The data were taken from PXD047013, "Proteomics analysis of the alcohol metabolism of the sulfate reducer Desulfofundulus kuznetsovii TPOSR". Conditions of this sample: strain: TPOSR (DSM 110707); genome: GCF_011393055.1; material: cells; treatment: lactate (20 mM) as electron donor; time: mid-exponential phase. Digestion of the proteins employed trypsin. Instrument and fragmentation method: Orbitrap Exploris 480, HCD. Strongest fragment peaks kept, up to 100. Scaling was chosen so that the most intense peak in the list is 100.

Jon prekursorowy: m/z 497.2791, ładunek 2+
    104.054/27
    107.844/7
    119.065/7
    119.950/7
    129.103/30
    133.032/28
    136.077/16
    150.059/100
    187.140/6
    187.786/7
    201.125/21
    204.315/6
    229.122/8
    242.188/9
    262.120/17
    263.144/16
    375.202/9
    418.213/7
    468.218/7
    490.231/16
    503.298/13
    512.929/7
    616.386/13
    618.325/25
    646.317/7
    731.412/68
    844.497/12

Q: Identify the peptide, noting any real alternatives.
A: IKNFLDIM - very high

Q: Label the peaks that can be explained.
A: 150.059: y1, 263.144: y2, 242.188: b2, 503.298: b4, 616.386: b5, 731.412: b6, 844.497: b7, 201.125: LD-CO internal, 229.122: LD internal, 262.120: NF internal, 375.202: NFL internal, 490.231: NFLD internal, 104.054: imm. M

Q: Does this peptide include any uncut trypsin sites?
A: The enzyme failed to cut after K2, giving a count of 1.

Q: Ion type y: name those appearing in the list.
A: y1 and y2.

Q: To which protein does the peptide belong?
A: AAA family ATPase (GFC01_09920, A0A6N7IRA6, Desulfofundulus thermobenzoicus), residues 154 to 161; it is shared, with other genes numbering 1.